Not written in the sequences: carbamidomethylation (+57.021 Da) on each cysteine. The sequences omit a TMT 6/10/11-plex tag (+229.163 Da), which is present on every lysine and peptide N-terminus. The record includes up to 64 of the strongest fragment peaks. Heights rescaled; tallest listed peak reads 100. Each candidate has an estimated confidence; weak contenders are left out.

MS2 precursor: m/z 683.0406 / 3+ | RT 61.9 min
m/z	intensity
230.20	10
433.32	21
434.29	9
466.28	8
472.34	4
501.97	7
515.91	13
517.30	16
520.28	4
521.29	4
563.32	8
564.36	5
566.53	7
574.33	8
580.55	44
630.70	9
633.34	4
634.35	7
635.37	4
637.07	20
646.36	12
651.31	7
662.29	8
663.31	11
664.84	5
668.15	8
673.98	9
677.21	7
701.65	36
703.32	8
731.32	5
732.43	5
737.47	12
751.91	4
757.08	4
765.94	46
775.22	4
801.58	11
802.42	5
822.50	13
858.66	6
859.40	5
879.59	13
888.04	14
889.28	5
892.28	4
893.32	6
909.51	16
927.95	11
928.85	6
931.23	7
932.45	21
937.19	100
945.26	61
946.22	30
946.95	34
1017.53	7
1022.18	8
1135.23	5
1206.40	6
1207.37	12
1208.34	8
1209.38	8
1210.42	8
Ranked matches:
1. TNEKVELQ[+0.9840]ELNDR | 0.99
Precursor error: +0.0 ppm
Share of listed intensity explained: 44%
Backbone bonds with an ion: 10 of 12
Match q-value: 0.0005
Precursor neutral mass: 2046.100 Da
Order not fixed by the main ion series: T1-E3
Fragment matches:
230.20	10	?
433.32	21	?
434.29	9	?
466.28	8	b4 2+
472.34	4	?
501.97	7	?
515.91	13	b5 2+
517.30	16	y4
520.28	4	?
521.29	4	?
563.32	8	?
564.36	5	?
566.53	7	?
574.33	8	b3
580.55	44	b6 2+
630.70	9	?
633.34	4	?
634.35	7	?
635.37	4	?
637.07	20	b7 2+
646.36	12	y5
651.31	7	?
662.29	8	?
663.31	11	?
664.84	5	?
668.15	8	?
673.98	9	?
677.21	7	precursor-H2O 3+
701.65	36	b8 2+
703.32	8	?
731.32	5	?
732.43	5	?
737.47	12	y10 2+
751.91	4	?
757.08	4	?
765.94	46	b9 2+
775.22	4	y6
801.58	11	?
802.42	5	?
822.50	13	b10 2+
858.66	6	?
859.40	5	?
879.59	13	b11 2+
888.04	14	?
889.28	5	?
892.28	4	?
893.32	6	?
909.51	16	?
927.95	11	b12-H2O 2+
928.85	6	?
931.23	7	?
932.45	21	?
937.19	100	b12 2+
945.26	61	?
946.22	30	?
946.95	34	?
1017.53	7	y8
1022.18	8	?
1135.23	5	?
1206.40	6	?
1207.37	12	?
1208.34	8	?
1209.38	8	?
1210.42	8	?

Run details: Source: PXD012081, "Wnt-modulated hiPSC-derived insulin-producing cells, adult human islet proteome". The sample was obtained from Homo sapiens. Sample conditions: run type: fraction series; material: hiPSC-derived pancreatic endocrine cells and adult pancreatic islets (mixed in TMT pool); extract: basic pH reversed-phase peptide fraction. Digestion of the proteins employed trypsin. Data were collected with CID fragmentation on Orbitrap Fusion. Fragment masses are of low resolution, good to about 0.5 m/z.